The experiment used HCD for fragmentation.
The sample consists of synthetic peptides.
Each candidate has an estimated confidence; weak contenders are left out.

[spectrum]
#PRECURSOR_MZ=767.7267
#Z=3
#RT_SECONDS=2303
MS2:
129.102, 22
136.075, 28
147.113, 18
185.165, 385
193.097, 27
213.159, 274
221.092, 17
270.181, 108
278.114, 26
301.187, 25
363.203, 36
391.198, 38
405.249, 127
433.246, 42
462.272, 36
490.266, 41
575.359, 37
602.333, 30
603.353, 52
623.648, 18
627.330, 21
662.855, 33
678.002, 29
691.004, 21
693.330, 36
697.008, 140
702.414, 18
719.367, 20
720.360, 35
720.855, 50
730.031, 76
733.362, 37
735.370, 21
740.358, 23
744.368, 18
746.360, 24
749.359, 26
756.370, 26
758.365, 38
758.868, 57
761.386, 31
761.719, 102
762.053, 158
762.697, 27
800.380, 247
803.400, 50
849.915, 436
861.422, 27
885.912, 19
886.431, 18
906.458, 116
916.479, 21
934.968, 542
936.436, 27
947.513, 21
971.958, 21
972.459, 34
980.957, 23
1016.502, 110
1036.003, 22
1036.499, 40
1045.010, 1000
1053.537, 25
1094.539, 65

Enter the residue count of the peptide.
Residue count: 21.

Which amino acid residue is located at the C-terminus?
That is lysine (K).

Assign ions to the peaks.
| m/z | ion |
|---|---|
| 147.113 | y1 |
| 602.333 | y5 |
| 803.400 | y7 |
| 916.479 | y8 |
| 1053.537 | y9 |
| 627.330 | y11²⁺ |
| 662.855 | y12²⁺ |
| 720.360 | y13²⁺ |
| 800.380 | y14²⁺ |
| 849.915 | y15²⁺ |
| 906.458 | y16²⁺ |
| 934.968 | y17²⁺ |
| 1016.502 | y18²⁺ |
| 678.002 | y18³⁺ |
| 1045.010 | y19²⁺ |
| 697.008 | y19³⁺ |
| 1094.539 | y20²⁺ |
| 730.031 | y20³⁺ |
| 213.159 | b2 |
| 270.181 | b3 |
| 433.246 | b4 |
| 490.266 | b5 |
| 603.353 | b6 |
| 702.414 | b7 |
| 129.102 | y1-H2O |
| 1036.499 | y9-NH3 |
| 1036.003 | y19-H2O²⁺ |
| 185.165 | a2 |
| 405.249 | a4 |
| 462.272 | a5 |
| 761.719 | p-H2O³⁺ |
| 762.053 | p-NH3³⁺ |
| 193.097 | GY-CO internal |
| 221.092 | GY internal |
| 278.114 | GYG internal |
| 391.198 | GYGI internal |
| 136.075 | imm(Y) |
| 720.855 | y13²⁺ iso1 |

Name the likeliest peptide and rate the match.
LVGYGIVC[+57.0215]DASLHISNPRSDK
Conf.: 0.99